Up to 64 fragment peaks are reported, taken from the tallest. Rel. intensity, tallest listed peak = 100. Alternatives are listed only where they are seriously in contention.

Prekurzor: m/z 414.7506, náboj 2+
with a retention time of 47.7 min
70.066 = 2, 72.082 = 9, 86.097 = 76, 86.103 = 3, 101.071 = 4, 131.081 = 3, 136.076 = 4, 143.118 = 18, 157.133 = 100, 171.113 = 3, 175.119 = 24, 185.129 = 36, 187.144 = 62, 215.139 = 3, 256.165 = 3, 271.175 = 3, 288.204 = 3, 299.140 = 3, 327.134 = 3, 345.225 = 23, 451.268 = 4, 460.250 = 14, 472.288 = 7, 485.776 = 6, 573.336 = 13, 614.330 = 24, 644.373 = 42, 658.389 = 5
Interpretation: AIALDVAR
Reliability: near certain, 99%
Alternative assignments: none in contention
Chemical formula: C36H65N11O11
Mass error: +0.2 ppm
Explained intensity: 72%
Bonds covered: 5 of 7
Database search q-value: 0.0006
Protein match: Glycine dehydrogenase (decarboxylating) (gcvP, A0AAJ5SK22)
Observed mass: 827.487 Da
Marked peaks:
70.066 = 2 (?), 72.082 = 9 (immonium V), 86.097 = 76 (immonium L/I), 86.103 = 3 (?), 101.071 = 4 (?), 131.081 = 3 (?), 136.076 = 4 (?), 143.118 = 18 (int. VA-CO), 157.133 = 100 (a2), 171.113 = 3 (int. VA), 175.119 = 24 (y1), 185.129 = 36 (b2), 187.144 = 62 (?), 215.139 = 3 (?), 256.165 = 3 (b3), 271.175 = 3 (?), 288.204 = 3 (?), 299.140 = 3 (?), 327.134 = 3 (?), 345.225 = 23 (y3), 451.268 = 4 (?), 460.250 = 14 (y4), 472.288 = 7 (?), 485.776 = 6 (?), 573.336 = 13 (y5), 614.330 = 24 (?), 644.373 = 42 (y6), 658.389 = 5 (?)

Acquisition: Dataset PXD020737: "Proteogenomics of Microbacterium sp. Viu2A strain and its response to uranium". The sample under study is from Microbacterium sp. The protein sample was treated with trypsin for digestion. Run on Q Exactive HF.